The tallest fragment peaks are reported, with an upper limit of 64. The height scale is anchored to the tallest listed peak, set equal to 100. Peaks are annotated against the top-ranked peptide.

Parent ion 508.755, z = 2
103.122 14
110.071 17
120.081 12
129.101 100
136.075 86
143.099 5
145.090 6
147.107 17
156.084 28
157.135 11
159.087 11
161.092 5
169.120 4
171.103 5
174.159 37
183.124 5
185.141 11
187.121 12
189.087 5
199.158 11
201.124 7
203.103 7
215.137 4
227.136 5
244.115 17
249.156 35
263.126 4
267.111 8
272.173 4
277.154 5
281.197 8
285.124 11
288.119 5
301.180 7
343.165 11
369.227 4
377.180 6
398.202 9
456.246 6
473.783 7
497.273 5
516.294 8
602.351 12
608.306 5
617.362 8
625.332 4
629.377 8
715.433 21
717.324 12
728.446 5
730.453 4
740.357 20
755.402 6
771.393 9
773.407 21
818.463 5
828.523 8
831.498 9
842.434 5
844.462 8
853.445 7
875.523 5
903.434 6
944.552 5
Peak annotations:
136.075  immonium Y
249.156  a2
740.357  y6
110.071  immonium H
343.165  DQV internal
285.124  y2
398.202  y3
267.111  y2-H2O
853.445  y7
456.246  LDQV internal
608.306  y5-NH3
497.273  y4
277.154  b2
625.332  y5
Best candidate: YLDQVLEH (0.95)
Intensity explained: 29%
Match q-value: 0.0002
Observed mass: 1015.495 Da

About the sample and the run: Proteins were cut into peptides with trypsin.